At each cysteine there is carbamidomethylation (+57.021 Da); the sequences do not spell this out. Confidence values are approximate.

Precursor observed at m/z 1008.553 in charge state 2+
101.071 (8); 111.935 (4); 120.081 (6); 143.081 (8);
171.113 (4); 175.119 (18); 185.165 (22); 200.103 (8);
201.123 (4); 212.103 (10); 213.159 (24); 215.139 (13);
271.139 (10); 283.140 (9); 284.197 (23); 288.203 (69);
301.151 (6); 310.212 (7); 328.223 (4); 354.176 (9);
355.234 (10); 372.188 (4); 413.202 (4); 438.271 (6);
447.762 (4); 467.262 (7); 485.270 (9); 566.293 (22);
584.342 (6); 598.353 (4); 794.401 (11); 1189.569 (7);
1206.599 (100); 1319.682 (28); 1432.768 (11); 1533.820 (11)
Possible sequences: {"IVAAQTLLPSVELDYDLR": "99%"}
Mods: none | Chemical formula: C91H150N22O29 | Bond coverage: 11 of 17 | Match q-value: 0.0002 | Protein match: Mg-protoporphyrin IX chelatase (Synpcc7942_0583, Q31QQ4) | Taxon: Synechococcus elongatus | Order taken from the database: I1-V2, P9-E12, L13-D14, Y15-D16
Peak identities:
101.071,imm(Q)
143.081,internal AA
171.113,internal VA
175.119,y1
185.165,a2
200.103,internal AQ
213.159,b2
215.139,internal TL
271.139,internal AAQ
283.140,internal AQT-H2O
284.197,b3
288.203,y2
301.151,internal AQT
310.212,internal TLL-H2O
328.223,internal TLL
355.234,b4
372.188,internal AAQT
413.202,internal PSVE
566.293,y4
584.342,b6
794.401,y6
1189.569,y10-NH3
1206.599,y10
1319.682,y11
1432.768,y12
1533.820,y13

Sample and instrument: The sample was prepared from Synechococcus elongatus PCC 7942 = FACHB-805. The sample: strain: PCC 7942; material: isolated thylakoid membranes; genotype: wild type; medium: BG11; treatment: growth light (40 µmol photons m-2 s-1); time: 14 days. The protein sample was treated with trypsin for digestion. Instrument of acquisition: Q Exactive.